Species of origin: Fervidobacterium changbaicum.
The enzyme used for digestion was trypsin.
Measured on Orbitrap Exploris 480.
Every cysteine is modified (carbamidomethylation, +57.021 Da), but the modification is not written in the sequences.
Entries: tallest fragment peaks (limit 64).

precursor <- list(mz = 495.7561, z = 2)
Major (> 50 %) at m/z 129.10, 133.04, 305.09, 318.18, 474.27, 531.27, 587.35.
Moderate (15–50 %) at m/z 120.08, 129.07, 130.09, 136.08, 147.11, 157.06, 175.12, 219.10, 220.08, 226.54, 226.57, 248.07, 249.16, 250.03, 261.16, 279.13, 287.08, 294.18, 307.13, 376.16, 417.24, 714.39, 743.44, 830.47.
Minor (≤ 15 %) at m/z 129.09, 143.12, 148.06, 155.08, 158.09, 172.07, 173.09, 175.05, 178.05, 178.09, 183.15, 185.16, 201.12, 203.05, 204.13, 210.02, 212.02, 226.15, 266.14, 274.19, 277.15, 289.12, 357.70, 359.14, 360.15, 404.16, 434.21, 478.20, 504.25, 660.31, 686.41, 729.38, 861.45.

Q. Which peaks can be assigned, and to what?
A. 147.11 = y1 +K, 204.13 = y2 +G, 261.16 = y3 +G, 318.18 = y4 +G, 417.24 = y5 +V, 474.27 = y6 +G, 587.35 = y7 +I, 294.18 = y7++, 686.41 = y8 +V, 743.44 = y9 +G, 830.47 = y10 +S, 248.07 = b2 +CS, 305.09 = b3 +G, 404.16 = b4 +V, 129.10 = y1-H2O, 130.09 = y1-NH3, 287.08 = b3-H2O, 133.04 = a1, 220.08 = a2, 376.16 = a4, 172.07 = int. GGG

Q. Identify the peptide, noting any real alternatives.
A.
- CSGVIGVGGGK	very high

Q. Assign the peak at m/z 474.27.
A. m/z 474.27: y6, the last 6 residues (GVGGGK), charge 1+.

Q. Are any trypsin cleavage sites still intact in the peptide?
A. No.